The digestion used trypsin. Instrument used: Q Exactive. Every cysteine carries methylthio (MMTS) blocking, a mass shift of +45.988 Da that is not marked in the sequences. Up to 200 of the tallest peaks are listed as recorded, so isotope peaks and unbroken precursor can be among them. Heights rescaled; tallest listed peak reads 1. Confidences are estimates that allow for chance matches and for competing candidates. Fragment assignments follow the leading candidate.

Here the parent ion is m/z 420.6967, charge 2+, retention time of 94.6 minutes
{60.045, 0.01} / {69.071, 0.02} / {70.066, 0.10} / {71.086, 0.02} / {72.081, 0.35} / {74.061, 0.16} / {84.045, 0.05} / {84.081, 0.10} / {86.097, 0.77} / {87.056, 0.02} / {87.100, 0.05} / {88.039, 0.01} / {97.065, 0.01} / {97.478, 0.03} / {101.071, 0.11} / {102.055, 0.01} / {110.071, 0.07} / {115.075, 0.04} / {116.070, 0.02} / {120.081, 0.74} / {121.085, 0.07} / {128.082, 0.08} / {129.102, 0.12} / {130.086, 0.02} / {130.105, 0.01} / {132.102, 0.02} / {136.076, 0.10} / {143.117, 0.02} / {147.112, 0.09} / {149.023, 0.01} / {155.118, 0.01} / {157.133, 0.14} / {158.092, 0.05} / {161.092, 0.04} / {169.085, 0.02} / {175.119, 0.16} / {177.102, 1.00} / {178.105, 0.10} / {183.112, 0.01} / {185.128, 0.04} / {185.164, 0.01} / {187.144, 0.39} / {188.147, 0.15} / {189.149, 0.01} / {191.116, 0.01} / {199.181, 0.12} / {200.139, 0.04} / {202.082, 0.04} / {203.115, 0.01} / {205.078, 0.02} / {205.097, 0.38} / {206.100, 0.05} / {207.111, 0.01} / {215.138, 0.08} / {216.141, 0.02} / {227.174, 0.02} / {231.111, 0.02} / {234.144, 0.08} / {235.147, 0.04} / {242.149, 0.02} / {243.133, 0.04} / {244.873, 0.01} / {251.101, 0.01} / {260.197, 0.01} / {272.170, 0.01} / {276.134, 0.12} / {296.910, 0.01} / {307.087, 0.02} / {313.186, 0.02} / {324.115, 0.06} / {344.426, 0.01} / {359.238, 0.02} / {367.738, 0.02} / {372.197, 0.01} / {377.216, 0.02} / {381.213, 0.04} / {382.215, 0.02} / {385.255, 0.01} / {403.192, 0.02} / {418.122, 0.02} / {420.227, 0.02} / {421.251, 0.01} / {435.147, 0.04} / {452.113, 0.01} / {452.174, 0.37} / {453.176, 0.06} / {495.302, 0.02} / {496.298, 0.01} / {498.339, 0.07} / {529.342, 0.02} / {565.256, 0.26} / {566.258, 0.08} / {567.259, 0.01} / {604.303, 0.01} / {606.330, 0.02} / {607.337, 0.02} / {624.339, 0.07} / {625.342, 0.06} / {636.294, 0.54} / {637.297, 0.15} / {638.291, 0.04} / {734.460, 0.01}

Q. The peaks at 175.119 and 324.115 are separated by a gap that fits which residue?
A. Observed 148.996, residue mass 148.997, matched to cysteine (C) with methylthio (MMTS) blocking.

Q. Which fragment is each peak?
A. 84.045 [immonium Q-NH3] | 86.097 [immonium L/I] | 87.100 [immonium L/I iso1] | 101.071 [immonium Q] | 120.081 [immonium F] | 121.085 [immonium F iso1] | 157.133 [AI-CO internal] | 158.092 [y1-NH3] | 175.119 [y1] | 177.102 [a2] | 178.105 [a2 iso1] | 185.128 [AI internal] | 205.097 [b2] | 206.100 [b2 iso1] | 242.149 [IQ internal] | 276.134 [b3] | 307.087 [y2-NH3] | 313.186 [AIQ internal] | 324.115 [y2] | 435.147 [y3-NH3] | 452.174 [y3] | 453.176 [y3 iso1] | 565.256 [y4] | 566.258 [y4 iso1] | 567.259 [y4 iso2] | 636.294 [y5] | 637.297 [y5 iso1]

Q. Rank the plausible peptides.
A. GFAIQCR
ID confidence: 0.99

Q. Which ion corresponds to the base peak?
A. The annotation at m/z 177.102 is a2, which stands for the first 2 residues (GF), charge 1+, minus CO.

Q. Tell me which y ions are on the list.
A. y1, y2, y3, y4 and y5.